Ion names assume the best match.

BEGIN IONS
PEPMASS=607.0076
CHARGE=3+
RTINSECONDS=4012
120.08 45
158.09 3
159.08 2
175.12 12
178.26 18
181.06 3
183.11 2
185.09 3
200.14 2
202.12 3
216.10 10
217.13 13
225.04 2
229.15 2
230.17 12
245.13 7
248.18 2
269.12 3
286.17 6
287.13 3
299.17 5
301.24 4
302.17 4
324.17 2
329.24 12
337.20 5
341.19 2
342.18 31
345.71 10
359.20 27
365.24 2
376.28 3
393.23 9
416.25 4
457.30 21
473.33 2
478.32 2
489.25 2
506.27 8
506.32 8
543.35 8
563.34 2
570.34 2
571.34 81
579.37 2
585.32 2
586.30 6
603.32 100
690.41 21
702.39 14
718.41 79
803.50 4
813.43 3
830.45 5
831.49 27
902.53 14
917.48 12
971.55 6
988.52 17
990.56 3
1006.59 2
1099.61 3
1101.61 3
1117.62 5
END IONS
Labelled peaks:
imm F 120.08
y1-NH3 158.09
AS internal 159.08
y1 175.12
PS internal 185.09
SQ internal 216.10
intact tag 230.17
y2-NH3 245.13
ASQ-H2O internal 269.12
ASQ internal 287.13
a1 301.24
y5(2+) 302.17
b1 329.24
y3-H2O 341.19
y3-NH3 342.18
y3 359.20
b2 457.30
y4-NH3 489.25
y4 506.27
a3 543.35
b3 571.34
y5-H2O 585.32
y5-NH3 586.30
y5 603.32
a4 690.41
y6 702.39
b4 718.41
a5 803.50
y7-NH3 813.43
y7 830.45
b5 831.49
b6 902.53
y8 917.48
b7-H2O 971.55
y9 988.52
b8-H2O 1099.61
y10 1101.61
b8 1117.62
Best candidate: [TMT6plex]-VQNFLASQVPFPSR (0.99)
Chemical formula: C81[13C]4H132N21[15N]O22 | Bonds covered: 12 of 13 | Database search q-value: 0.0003 | Measured neutral mass: 1818.001 Da

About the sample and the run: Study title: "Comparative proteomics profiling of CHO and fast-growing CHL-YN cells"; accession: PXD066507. The specimen is from Cricetulus griseus. Conditions of this sample: tmt channels: CHO-K1-IgG cells, CHL-YN-IgG cells, lung tissue (triplicates); fraction: 23. Digest: trypsin. Fragmentation was carried out by HCD, with Orbitrap Fusion Lumos as the instrument.